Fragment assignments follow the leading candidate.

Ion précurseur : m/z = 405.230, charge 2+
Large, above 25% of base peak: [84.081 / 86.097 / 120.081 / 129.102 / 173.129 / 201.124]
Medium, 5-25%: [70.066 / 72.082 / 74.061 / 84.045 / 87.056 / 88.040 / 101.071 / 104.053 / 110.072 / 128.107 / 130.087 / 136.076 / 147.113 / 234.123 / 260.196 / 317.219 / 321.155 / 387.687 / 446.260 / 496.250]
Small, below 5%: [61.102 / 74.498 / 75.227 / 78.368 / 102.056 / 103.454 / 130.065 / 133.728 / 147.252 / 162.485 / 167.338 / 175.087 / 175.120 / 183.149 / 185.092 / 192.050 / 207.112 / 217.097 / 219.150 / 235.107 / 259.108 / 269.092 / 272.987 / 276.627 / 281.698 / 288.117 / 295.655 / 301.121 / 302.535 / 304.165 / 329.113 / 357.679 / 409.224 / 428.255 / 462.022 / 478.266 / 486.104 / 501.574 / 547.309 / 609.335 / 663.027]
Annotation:
- 72.082: Imm-V
- 74.061: a1
- 86.097: Imm-L/I
- 136.076: Imm-Y
- 173.129: a2
- 175.120: y1
- 201.124: b2
- 207.112: internal-AY-28
- 235.107: internal-AY
- 321.155: y2-17
- 409.224: y3
- 496.250: y4
- 609.335: y5
What it could be:
#1 TVLSAYR (confidence 85%)
#2 other (confidence 15%)
PTMs: none
Matched intensity: 43%
Order not shown by the fragments: T1-V2, A5-Y6

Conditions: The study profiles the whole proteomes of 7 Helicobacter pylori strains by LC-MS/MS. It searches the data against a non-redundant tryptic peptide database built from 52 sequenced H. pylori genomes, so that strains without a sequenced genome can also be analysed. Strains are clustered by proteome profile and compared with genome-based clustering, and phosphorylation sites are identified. Recorded for this sample: organism: Helicobacter pylori. Enzyme: trypsin.